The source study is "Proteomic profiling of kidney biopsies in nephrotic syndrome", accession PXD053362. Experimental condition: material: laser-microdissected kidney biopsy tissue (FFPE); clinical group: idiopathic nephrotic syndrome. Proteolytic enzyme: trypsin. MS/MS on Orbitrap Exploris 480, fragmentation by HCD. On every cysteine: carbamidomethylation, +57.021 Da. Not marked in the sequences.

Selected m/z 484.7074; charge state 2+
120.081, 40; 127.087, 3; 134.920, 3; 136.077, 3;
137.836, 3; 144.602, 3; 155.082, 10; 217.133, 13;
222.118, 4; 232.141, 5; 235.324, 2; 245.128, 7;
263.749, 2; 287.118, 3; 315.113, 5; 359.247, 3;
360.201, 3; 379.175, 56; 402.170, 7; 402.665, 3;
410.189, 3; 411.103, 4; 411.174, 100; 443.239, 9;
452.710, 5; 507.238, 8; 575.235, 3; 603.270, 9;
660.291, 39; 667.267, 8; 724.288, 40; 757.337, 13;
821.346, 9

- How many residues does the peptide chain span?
  Its length is 8 residues.

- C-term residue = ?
  That is arginine (R).

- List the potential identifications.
  FPGCM[Oxidation]QGR
Probability: 99%

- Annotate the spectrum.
  411.17 y7^2; 379.18 y7-64^2; 724.29 y6; 120.08 F immonium; 660.29 y6-64; 217.13 a2; 155.08 int. PG; 603.27 y5-64; 443.24 y4-64; 821.35 y7; 667.27 y5; 507.24 y4; 245.13 b2; 452.71 parent-64^2; 232.14 y2; 315.11 int. PGC; 360.20 y3; 402.67 y7-17^2; 127.09 int. PG-28

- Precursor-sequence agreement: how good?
  m/z (calc) = 484.7075; error = -0.2 ppm.